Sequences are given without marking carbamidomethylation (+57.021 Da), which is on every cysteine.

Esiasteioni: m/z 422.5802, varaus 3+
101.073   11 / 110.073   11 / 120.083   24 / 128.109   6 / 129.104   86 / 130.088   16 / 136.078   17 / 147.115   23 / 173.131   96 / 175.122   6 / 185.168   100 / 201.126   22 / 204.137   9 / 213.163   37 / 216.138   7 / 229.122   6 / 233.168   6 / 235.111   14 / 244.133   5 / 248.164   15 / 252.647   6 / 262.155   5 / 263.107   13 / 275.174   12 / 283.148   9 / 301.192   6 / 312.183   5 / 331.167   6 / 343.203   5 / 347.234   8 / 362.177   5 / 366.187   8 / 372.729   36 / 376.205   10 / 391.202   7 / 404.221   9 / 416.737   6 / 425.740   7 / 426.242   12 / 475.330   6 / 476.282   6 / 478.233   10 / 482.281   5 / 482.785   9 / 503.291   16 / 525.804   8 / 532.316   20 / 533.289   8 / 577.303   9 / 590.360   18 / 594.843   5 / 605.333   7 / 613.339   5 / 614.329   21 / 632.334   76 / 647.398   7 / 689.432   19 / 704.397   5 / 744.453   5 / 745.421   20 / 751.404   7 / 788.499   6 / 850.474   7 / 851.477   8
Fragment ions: 120.083: imm F, 129.104: y1-H2O, 130.088: y1-NH3, 147.115: y1, 216.138: b2, 248.164: y2, 331.167: b3, 347.234: y3, 475.330: y4, 478.233: b4, 525.804: y9++, 577.303: b5, 590.360: y5, 689.432: y6, 788.499: y7
Peptide: SKDFVVDKVTK - 99%
Modified residues: none
Calculated monoisotopic mass: 1264.7027 Da
Error: +12.7 ppm
Backbone bonds with an ion: 9 of 10
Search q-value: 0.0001
Source protein: DNA topoisomerase 1 (topA, A0A1D2KVS2)
Species: Brochothrix thermosphacta

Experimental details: Sample conditions: material: bacterial cells; medium: meat simulation medium; time: exponential growth phase. Digestion enzyme: trypsin. Note that the data were acquired on Q Exactive HF-X with HCD fragmentation.